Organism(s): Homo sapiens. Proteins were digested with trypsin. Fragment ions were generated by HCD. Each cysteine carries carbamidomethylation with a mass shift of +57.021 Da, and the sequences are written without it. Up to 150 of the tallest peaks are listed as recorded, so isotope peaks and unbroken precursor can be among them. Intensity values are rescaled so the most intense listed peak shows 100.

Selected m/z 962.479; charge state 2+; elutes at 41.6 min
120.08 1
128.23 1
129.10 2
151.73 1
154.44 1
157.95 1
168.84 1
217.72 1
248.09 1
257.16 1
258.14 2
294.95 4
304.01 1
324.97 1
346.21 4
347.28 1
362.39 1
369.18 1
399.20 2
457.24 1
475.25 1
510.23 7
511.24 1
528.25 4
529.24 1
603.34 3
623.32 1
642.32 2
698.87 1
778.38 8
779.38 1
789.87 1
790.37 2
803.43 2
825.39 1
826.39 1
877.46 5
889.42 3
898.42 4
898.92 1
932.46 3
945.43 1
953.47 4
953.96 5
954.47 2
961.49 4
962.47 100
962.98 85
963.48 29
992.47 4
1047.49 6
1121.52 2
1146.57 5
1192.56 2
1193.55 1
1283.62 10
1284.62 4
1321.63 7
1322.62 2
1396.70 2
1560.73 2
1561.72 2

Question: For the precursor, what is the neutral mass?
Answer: Neutral mass: 1922.943 Da; formula: (m/z − 1.00728) × 2.

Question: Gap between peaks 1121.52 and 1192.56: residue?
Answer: Subtraction gives 71.04, which matches the residue mass of alanine (A) (71.04).

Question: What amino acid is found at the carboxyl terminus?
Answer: Lysine, i.e. K.

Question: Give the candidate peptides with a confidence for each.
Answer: [-17.0265]-QPAFTIHVDEAEKEAQK
Estimated confidence: 99%

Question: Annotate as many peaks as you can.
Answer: 346.21 y3, 475.25 y4, 603.34 y5, 803.43 y7, 932.46 y8, 1047.49 y9, 1146.57 y10, 1283.62 y11, 642.32 y11^2, 1396.70 y12, 698.87 y12^2, 528.25 b5, 778.38 b7, 877.46 b8, 992.47 b9, 1121.52 b10, 1192.56 b11, 789.87 b14^2, 825.39 b15^2, 889.42 b16^2, 129.10 y1-18, 257.16 y2-18, 258.14 y2-17, 457.24 y4-18, 510.23 b5-18, 623.32 b6-18, 1560.73 b14-18, 953.47 precursor-18^2, 953.96 precursor-17^2, 962.47 precursor^2, 120.08 immonium F, 511.24 b5-18 13C, 779.38 b7 13C, 790.37 b14^2 13C, 954.47 precursor-17^2 13C, 962.98 precursor^2 13C, 963.48 precursor^2 13C2, 1284.62 y11 13C, 1561.72 b14-18 13C

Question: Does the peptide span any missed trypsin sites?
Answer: Yes, 1: after K13.

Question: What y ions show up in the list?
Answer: y3, y4, y5, y7, y8, y9, y10, y11 and y12.